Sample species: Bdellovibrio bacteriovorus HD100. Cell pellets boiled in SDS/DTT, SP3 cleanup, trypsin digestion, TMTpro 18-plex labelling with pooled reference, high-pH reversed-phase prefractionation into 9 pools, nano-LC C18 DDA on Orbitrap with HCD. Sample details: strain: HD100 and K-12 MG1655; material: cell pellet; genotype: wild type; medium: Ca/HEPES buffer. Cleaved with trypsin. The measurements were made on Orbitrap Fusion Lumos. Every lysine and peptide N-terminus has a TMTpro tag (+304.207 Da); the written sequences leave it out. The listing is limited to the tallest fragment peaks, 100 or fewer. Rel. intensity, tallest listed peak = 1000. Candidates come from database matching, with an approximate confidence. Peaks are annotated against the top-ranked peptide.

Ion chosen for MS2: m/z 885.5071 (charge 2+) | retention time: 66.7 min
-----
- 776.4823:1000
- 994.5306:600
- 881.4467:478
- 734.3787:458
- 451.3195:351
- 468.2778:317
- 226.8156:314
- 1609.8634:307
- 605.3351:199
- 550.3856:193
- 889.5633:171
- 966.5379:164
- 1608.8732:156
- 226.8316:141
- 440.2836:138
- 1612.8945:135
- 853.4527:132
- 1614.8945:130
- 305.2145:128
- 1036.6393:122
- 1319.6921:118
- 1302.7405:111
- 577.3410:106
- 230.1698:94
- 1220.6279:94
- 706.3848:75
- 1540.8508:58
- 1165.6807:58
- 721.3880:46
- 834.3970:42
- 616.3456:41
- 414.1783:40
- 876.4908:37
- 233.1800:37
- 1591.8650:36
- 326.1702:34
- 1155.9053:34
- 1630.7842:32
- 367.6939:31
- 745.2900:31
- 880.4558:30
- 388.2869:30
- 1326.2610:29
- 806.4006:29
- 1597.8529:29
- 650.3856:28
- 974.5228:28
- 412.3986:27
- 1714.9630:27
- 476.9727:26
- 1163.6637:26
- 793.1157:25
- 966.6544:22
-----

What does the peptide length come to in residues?
Number of residues: 9.

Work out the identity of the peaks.
- tag ion, 305.2145
- internal PEV, 326.1702
- internal HEF, 414.1783
- a1, 440.2836
- y1, 451.3195
- b1, 468.2778
- y2, 550.3856
- a2, 577.3410
- b2, 605.3351
- a3, 706.3848
- b3, 734.3787
- y4, 776.4823
- a4, 853.4527
- b4, 881.4467
- y5, 889.5633
- a5, 966.5379
- b5, 994.5306
- y6, 1036.6393
- y7, 1165.6807
- b7, 1220.6279
- y8, 1302.7405
- b8, 1319.6921

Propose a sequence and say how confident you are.
YHEFLPEVK
Reliability: 99%

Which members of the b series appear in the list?
b1, b2, b3, b4, b5, b7 and b8.